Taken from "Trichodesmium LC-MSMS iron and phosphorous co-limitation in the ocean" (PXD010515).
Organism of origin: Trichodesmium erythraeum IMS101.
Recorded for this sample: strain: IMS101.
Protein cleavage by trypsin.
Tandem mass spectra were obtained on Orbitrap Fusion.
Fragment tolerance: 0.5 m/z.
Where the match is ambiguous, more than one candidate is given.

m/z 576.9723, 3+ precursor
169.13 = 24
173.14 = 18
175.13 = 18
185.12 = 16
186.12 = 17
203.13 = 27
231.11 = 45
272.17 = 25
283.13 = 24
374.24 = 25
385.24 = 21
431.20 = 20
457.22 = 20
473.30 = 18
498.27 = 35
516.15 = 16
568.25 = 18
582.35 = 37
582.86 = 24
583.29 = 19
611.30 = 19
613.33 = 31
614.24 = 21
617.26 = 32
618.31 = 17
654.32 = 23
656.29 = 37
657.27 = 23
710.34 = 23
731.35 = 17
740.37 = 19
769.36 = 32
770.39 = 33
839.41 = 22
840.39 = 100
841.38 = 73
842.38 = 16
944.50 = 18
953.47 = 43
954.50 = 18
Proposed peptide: ISNFNSLIALSQEHR
Match probability: 90%
Close rivals: none
PTMs: none
Formula: C75H121N23O24
Intensity explained: 26%
Bond coverage: 5 of 14
From protein: Regulatory protein CII (Tery_3667, Q10YE5)
Protein's organism: Trichodesmium erythraeum
Neutral mass: 1727.895 Da
Ions assigned: 840.39 = y7, 953.47 = y8, 656.29 = y5, 769.36 = y6, 385.24 = y6(2+) or y10(3+), 954.50 = y8 M+1, 173.14 = a2, 175.13 = y1